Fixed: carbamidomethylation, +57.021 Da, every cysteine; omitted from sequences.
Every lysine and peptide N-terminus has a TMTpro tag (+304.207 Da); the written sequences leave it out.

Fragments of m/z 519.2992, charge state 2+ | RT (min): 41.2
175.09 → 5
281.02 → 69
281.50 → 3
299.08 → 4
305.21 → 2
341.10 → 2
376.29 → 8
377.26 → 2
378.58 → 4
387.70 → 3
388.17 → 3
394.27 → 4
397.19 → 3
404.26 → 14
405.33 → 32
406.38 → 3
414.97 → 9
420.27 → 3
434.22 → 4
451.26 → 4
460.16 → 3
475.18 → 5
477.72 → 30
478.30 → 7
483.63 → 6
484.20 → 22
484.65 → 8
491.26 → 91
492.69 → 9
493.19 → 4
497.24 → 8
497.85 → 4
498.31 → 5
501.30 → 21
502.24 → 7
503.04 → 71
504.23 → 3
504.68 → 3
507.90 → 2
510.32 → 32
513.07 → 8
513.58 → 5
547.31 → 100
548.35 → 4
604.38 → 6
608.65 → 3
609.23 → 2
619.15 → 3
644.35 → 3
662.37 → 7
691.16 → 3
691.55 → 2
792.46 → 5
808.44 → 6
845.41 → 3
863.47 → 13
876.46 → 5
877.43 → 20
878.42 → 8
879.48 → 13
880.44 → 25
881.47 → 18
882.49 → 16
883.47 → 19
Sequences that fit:
1) ADLSTAR (0.99)
PTMs: only the fixed ones
Elemental formula: C37[13C]7H77N11[15N]2O15
Calculated monoisotopic mass: 1036.5838 Da
Precursor mass error: +0.1 ppm
Neutral mass: 1036.584 Da
Fragment assignments: y1 at 175.09, b1 at 376.29, b1 isotope at 377.26, y4 at 434.22, b2 at 491.26, precursor-18^2 at 510.32, y5 at 547.31, y5 isotope at 548.35, b3 at 604.38, y6-18 at 644.35, y6 at 662.37, b5 at 792.46, b6-18 at 845.41, b6 at 863.47

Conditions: Sampled organism(s): Streptomyces formicae. Sample conditions: material: whole-cell biomass; medium: SFM agar; time: 5 days growth. The protease here was trypsin. Run on Orbitrap Eclipse, fragmented with CID. Expect fragment mass errors of up to 0.5 m/z.